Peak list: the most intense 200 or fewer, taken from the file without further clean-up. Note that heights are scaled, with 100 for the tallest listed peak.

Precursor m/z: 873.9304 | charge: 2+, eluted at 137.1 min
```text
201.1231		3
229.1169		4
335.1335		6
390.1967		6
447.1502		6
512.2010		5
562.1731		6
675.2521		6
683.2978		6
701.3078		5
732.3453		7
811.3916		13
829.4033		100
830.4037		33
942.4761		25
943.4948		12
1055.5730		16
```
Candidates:
  LDENGYIIPGLGDAGDK	0.90
PTMs: none
Formula: C76H119N19O28
Precursor error: -0.5 ppm
Cleavages seen: 6 of 16
Protein: Uracil phosphoribosyltransferase (upp, Q9HVE6)
Measured neutral mass: 1745.846 Da
Peak annotations: y4 = 390.1967; y8 = 732.3453; y9 = 829.4033; y10 = 942.4761; y11 = 1055.5730; b2 = 229.1169; y9-H2O = 811.3916; b5-NH3 = 512.2010; b6-NH3 = 675.2521; a2 = 201.1231; internal NGY = 335.1335; y9 13C = 830.4037

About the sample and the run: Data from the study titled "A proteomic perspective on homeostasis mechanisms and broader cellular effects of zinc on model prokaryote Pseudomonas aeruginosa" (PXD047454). Sample species: Pseudomonas aeruginosa PAO1. Protease: trypsin. The peptides were measured on Q Exactive.